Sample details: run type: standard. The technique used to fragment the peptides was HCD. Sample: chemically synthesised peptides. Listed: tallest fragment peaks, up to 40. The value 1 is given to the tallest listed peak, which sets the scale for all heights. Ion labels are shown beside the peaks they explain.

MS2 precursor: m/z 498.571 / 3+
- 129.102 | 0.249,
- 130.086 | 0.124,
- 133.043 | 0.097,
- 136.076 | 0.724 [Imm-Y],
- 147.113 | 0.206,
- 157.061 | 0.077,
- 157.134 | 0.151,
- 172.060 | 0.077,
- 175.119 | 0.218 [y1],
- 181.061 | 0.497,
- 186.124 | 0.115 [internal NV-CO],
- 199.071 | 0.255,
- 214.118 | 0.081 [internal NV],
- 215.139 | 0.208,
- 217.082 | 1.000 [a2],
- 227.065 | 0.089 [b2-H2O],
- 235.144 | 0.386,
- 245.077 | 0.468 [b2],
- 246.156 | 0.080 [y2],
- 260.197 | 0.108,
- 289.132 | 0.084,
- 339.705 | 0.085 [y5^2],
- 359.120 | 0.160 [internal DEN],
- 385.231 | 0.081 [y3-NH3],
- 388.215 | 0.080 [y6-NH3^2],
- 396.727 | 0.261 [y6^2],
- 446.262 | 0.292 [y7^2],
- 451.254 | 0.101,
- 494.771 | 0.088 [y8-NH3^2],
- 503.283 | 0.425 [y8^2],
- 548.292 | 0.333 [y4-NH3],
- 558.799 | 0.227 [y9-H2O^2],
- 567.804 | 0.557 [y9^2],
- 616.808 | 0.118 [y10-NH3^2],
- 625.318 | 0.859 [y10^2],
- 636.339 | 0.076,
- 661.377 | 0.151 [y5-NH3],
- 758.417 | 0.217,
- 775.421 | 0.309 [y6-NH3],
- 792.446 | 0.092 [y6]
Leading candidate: DEDENVNIYRAR
Confidence in the match: 99%
Matched intensity: 70%; Bond coverage: 8 of 11